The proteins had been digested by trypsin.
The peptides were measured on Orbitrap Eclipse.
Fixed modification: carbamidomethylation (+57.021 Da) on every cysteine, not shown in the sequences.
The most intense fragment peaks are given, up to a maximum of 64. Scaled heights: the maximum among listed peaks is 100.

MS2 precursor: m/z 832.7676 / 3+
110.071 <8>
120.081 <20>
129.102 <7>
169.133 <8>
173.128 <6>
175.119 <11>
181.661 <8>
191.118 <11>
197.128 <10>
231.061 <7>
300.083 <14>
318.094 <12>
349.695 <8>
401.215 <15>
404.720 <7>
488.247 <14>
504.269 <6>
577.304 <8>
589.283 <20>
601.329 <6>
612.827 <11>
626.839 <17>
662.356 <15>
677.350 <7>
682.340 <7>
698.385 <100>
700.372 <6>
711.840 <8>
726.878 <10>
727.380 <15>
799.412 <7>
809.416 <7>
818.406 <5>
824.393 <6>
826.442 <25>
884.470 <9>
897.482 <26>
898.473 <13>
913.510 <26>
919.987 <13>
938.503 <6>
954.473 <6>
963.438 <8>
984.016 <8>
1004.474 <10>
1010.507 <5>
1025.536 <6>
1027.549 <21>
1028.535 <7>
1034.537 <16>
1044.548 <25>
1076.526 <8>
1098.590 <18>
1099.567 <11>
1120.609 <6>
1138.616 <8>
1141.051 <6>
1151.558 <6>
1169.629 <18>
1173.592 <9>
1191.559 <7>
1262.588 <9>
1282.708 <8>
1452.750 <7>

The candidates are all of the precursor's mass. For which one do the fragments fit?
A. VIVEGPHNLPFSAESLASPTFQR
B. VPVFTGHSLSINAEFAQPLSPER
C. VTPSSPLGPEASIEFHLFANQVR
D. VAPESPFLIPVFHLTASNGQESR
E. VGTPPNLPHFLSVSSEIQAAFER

B
Series b and y, matched ions: 2 for A, 18 for B, 1 for C, 1 for D and 1 for E.

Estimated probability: 0.99
What each peak is: 110.07 = immonium H, 120.08 = immonium F, 169.13 = a2, 175.12 = y1, 197.13 = b2, 349.70 = y6^2, 401.22 = y3, 404.72 = y7-H2O^2, 488.25 = y4, 504.27 = b10-H2O^2, 601.33 = b6, 626.84 = b12^2, 662.36 = b13^2, 698.39 = y6, 726.88 = b14^2, 727.38 = y13-H2O^2, 809.42 = y7-NH3, 826.44 = y7, 897.48 = y8, 938.50 = b9, 1025.54 = b10, 1044.55 = y9, 1120.61 = b11-H2O, 1138.62 = b11, 1173.59 = y10, 1452.75 = b14